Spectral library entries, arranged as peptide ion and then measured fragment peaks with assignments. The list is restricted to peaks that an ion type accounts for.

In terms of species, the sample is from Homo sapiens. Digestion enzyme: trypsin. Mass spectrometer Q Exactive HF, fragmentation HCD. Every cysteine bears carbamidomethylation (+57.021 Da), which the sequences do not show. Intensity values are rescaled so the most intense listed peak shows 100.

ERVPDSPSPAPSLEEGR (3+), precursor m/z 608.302
141.103,23 "PA-CO internal"
157.098,11 "SP-CO internal"
158.092,4 "y1-NH3+"
167.082,7 "SP-H2O internal"
169.098,19 "PA internal"
173.129,12 "SL-CO internal"
175.119,29 "y1+"
185.093,17 "SP internal"
201.124,6 "SL internal"
213.088,4 "PD internal"
232.141,11 "y2+"
300.120,3 "PDS internal"
361.184,10 "y3+"
367.207,3 "b3-H2O+"
368.194,3 "b3-NH3+"
382.192,4 "b7-H2O++"
385.224,5 "b3+"
391.197,5 "b7++"
394.202,49 "y7++"
425.707,4 "b8-H2O++"
427.223,4 "PSLE internal"
434.712,3 "b8++"
474.236,4 "b9-H2O++"
478.246,4 "y9++"
483.236,5 "b9++"
490.226,11 "y4+"
579.292,3 "b5-H2O+"
597.301,25 "b5+"
603.312,15 "y5+"
656.341,3 "a6+"
666.321,17 "b6-H2O+"
684.332,34 "b6+"
690.343,31 "y6+"
770.370,4 "y7-NH3+"
787.396,100 "y7+"
840.423,16 "y8-H2O+"
850.406,24 "b8-H2O+"
858.434,14 "y8+"
868.417,35 "b8+"
955.486,32 "y9+"
1008.514,14 "a10+"
1036.508,13 "b10+"
1042.513,7 "y10+"
Certainty: almost certain